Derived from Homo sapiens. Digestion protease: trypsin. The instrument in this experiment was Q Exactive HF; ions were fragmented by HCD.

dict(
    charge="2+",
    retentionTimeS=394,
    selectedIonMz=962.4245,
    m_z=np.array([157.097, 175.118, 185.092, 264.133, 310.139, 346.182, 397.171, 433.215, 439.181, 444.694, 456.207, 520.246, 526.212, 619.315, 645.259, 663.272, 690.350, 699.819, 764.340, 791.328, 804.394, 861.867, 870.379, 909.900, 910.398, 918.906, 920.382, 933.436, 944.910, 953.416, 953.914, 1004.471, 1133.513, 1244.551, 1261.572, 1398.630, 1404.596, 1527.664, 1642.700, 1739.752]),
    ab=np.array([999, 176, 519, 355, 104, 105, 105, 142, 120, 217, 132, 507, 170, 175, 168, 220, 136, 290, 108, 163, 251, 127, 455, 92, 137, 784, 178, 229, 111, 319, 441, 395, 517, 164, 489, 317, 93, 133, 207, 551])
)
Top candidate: SPPDEHQEAENAVSSGNR, probability 99%
Modifications: none | Calculated mass: 1922.8355 Da | Precursor error: -0.5 ppm | Share of listed intensity explained: 94% | Bond coverage: 16 of 17 | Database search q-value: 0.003 | Protein match: Nucleolar and spindle-associated protein 1 (NUSAP1, Q9BXS6) | Protein positions: 135-152 | Species: Homo sapiens | Peptide ends: one end was not made by the enzyme | Residues the ladder does not order: G16-N17
Peak identities: 157.097 (a2); 175.118 (y1); 185.092 (b2); 264.133 (b3-H2O); 310.139 (int PPD); 346.182 (y3); 397.171 (b4); 433.215 (y4); 439.181 (int PPDE); 520.246 (y5); 526.212 (b5); 619.315 (y6); 645.259 (b6-H2O); 663.272 (b6); 690.350 (y7); 699.819 (y13++); 764.340 (y14++); 791.328 (b7); 804.394 (y8); 861.867 (y16-NH3++); 870.379 (y16++); 909.900 (y17-H2O++); 910.398 (y17-NH3++); 918.906 (y17++); 933.436 (y9); 953.416 (p-H2O++); 953.914 (p-NH3++); 1004.471 (y10); 1133.513 (y11); 1244.551 (y12-NH3); 1261.572 (y12); 1398.630 (y13); 1404.596 (b13); 1527.664 (y14); 1642.700 (y15); 1739.752 (y16)